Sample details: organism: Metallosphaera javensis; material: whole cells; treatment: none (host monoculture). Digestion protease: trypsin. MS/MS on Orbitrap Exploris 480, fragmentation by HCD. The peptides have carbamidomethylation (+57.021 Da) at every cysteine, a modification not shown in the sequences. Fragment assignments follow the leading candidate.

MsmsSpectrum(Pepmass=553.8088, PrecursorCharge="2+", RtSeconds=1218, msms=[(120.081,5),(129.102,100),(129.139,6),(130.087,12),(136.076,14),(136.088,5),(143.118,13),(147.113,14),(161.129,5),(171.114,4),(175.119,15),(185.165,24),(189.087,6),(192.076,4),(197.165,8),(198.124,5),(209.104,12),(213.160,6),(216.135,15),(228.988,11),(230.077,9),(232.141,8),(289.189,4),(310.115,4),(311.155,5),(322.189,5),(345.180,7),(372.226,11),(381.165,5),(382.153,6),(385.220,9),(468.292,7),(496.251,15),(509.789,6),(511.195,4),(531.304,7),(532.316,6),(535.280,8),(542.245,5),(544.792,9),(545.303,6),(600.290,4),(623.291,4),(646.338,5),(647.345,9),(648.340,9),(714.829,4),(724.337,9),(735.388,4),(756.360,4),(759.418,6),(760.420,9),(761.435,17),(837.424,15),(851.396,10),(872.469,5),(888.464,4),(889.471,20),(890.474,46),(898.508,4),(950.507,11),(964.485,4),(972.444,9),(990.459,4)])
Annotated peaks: y1 147.11, y3 372.23, y4 535.28, y7 898.51, b2 209.10, b3 322.19, b6 735.39, y1-H2O 129.10, y1-NH3 130.09, p-NH3++ 545.30, imm Y 136.08
Peptide call: AHLLHYPQK 65%
Measured neutral mass: 1105.603 Da